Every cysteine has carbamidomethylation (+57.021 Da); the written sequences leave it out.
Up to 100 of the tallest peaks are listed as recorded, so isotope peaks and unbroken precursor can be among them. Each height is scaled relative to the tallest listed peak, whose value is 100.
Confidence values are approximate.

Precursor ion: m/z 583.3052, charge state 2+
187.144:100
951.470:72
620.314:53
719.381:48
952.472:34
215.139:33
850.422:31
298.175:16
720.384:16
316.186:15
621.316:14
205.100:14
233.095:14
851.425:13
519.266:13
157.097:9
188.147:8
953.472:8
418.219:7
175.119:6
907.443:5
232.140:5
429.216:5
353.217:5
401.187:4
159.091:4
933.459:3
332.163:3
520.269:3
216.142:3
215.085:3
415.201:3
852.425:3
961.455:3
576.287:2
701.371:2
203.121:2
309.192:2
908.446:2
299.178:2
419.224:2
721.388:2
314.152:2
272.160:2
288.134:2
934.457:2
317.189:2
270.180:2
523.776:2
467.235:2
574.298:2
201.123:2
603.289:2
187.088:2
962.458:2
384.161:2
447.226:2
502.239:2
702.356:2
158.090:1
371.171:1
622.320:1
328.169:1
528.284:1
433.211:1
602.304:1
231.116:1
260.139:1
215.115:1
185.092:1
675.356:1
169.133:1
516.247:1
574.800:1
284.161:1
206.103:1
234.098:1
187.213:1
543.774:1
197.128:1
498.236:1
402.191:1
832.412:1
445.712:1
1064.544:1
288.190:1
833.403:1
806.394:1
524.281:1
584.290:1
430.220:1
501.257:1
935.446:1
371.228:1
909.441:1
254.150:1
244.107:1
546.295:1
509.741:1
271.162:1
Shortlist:
1. TLTMVTTWGR - very strong, 99%
PTMs: none | Formula: C51H84N14O15S | Calculated mass: 1164.5961 Da | Precursor mass error: -0.2 ppm | Intensity explained: 90% | From protein: Bacterial extracellular solute-binding protein, family 7 (SPO2573, Q5LQB9) | Protein positions: 34-43 | Protein's organism: Ruegeria pomeroyi | Residues the ladder does not order: none
Peak identities:
158.09: y1-NH3
159.09: imm(W)
175.12: y1
187.14: a2
188.15: a2 13C
197.13: b2-H2O
201.12: int. VT
203.12: int. MV-CO
205.10: int. TM-CO
206.10: int. TM-CO 13C
215.09: int. TM-H2O
215.12: y2-NH3
215.14: b2
216.14: b2 13C
231.12: int. MV
232.14: y2
233.10: int. TM
234.10: int. TM 13C
244.11: int. WG
260.14: int. TW-CO
288.13: int. TW
288.19: a3
298.18: b3-H2O
299.18: b3-H2O 13C
314.15: int. TMV-H2O
316.19: b3
317.19: b3 13C
332.16: int. TMV
418.22: y3
419.22: y3 13C
429.22: b4-H2O
430.22: b4-H2O 13C
433.21: int. TMVT
447.23: b4
467.24: y8-H2O^2
501.26: y4-H2O
502.24: y4-NH3
519.27: y4
520.27: y4 13C
523.78: y9-H2O^2
524.28: y9-H2O^2 13C
528.28: b5-H2O
546.30: b5
574.30: prec-H2O^2
574.80: prec-H2O^2 13C
602.30: y5-H2O
603.29: y5-NH3
620.31: y5
621.32: y5 13C
622.32: y5 13C2
701.37: y6-H2O
702.36: y6-NH3
719.38: y6
720.38: y6 13C
721.39: y6 13C2
832.41: y7-H2O
833.40: y7-NH3
850.42: y7
851.43: y7 13C
852.43: y7 13C2
933.46: y8-H2O
934.46: y8-H2O 13C
951.47: y8
952.47: y8 13C
953.47: y8 13C2
1064.54: y9

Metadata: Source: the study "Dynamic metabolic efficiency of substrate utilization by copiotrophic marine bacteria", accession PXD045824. The study's record names Alteromonas macleodii and Ruegeria pomeroyi DSS-3. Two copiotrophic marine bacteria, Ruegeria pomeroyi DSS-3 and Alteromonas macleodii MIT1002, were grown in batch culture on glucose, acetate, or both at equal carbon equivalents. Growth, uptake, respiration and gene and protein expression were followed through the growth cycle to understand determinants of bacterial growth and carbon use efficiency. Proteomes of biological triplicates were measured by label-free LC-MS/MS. The protein sample was treated with trypsin for digestion. Analysis was carried out on Orbitrap Fusion.